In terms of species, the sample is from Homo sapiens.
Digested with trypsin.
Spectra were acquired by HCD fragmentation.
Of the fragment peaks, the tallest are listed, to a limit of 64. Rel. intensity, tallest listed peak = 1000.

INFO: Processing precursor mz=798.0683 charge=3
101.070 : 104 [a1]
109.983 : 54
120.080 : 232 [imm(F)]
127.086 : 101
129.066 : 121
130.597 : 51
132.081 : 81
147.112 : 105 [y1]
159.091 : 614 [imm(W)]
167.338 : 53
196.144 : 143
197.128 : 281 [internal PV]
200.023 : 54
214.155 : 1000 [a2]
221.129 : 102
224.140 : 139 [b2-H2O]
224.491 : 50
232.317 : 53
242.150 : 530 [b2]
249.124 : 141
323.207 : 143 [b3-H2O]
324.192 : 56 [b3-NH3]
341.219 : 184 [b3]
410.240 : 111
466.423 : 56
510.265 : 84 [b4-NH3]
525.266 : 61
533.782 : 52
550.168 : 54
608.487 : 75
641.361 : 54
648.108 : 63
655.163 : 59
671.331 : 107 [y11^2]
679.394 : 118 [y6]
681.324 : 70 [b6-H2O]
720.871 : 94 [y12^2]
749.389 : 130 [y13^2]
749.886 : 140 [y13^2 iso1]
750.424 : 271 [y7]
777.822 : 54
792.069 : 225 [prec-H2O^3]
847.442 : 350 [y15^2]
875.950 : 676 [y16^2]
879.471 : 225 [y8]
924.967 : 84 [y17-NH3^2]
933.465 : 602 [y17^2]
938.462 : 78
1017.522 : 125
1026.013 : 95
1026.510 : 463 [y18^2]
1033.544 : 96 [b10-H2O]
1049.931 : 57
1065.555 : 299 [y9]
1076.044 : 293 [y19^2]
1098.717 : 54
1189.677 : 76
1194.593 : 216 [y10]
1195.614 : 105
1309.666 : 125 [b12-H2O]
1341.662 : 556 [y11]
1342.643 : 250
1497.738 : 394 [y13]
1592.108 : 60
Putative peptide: QIVWN[Deamidated]GPVGVFEWEAFARGTK
Confidence: very high
Molecular formula: C113H162N28O30; Matched intensity: 78%; Protein's organism: Homo sapiens